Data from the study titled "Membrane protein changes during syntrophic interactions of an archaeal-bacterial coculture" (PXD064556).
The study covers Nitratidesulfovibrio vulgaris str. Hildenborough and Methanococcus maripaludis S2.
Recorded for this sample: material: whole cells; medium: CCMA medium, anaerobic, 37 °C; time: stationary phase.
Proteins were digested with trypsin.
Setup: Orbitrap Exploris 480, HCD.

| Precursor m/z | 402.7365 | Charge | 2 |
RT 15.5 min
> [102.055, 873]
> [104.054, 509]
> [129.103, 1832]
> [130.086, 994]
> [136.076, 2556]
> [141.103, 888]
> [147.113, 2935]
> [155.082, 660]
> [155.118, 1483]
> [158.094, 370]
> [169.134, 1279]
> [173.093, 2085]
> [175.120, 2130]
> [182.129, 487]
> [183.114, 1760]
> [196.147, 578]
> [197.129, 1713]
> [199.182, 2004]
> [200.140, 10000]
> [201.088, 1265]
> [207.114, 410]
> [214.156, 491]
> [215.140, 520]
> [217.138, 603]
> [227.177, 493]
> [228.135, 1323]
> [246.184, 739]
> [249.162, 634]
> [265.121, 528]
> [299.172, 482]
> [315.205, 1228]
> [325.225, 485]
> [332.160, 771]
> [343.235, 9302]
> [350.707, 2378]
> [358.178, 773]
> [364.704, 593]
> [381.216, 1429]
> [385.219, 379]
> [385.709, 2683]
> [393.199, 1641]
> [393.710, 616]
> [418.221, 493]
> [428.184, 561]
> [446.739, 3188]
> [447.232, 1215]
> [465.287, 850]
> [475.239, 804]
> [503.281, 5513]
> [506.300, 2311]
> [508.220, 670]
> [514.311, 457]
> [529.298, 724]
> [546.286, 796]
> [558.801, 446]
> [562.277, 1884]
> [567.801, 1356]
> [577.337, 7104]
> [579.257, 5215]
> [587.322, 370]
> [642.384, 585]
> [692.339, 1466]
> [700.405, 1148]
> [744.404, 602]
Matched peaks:
- 129.103: y1-H2O
- 130.086: y1-NH3
- 136.076: imm(Y)
- 147.113: y1
- 200.140: a2
- 228.135: b2
- 246.184: y2
- 299.172: b3
- 325.225: y3-H2O
- 332.160: int. AYP
- 343.235: y3
- 506.300: y4
- 577.337: y5
Call: NIAYPVK, 99%
Molecular formula: C38H61N9O10 | Monoisotopic mass: 803.4541 Da | Explained intensity: 40% | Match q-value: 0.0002 | Organism: Methanococcus maripaludis | Observed mass: 803.458 Da